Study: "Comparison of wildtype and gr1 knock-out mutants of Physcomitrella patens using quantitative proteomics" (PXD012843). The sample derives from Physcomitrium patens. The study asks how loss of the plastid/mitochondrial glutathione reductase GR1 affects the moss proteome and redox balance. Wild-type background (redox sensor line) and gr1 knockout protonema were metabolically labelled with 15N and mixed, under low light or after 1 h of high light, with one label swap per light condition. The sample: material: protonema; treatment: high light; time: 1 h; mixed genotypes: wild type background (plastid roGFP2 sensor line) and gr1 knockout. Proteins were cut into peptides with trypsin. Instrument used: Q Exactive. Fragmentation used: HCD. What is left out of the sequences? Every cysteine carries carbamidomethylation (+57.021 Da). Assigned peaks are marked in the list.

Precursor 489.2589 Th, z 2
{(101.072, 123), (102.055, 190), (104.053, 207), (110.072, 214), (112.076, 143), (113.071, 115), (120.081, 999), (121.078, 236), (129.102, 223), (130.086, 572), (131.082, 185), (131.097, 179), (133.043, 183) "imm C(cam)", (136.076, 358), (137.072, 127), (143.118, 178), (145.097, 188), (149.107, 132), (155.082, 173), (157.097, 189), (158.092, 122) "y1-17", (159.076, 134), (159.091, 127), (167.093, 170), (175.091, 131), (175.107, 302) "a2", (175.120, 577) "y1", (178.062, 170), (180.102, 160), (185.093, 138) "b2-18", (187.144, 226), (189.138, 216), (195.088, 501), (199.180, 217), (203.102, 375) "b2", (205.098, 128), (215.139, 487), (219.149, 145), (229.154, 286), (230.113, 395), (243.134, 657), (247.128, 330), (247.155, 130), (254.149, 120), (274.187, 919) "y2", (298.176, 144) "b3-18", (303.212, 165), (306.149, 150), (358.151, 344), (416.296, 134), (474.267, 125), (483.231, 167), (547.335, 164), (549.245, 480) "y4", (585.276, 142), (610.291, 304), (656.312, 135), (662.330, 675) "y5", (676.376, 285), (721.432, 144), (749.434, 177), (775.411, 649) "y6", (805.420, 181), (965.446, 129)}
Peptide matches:
#1 TTIICDVR (firm)
Precursor mass error: +2.1 ppm
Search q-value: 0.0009
Protein match: BAHD family acyltransferase, clade V (LOC112275054, A0A2K1IM24)
Residues: 277-284
Residues whose order the peaks leave open: C5-D6
Likely also present: GHYLNATAGTCEEMIKR (4+, m/z 488.48): 195.088 b2, 303.212 y2, 358.151 b3, 416.296 y3, 547.335 y4, 585.276 b5, 656.312 b6, 676.376 y5, 805.420 y6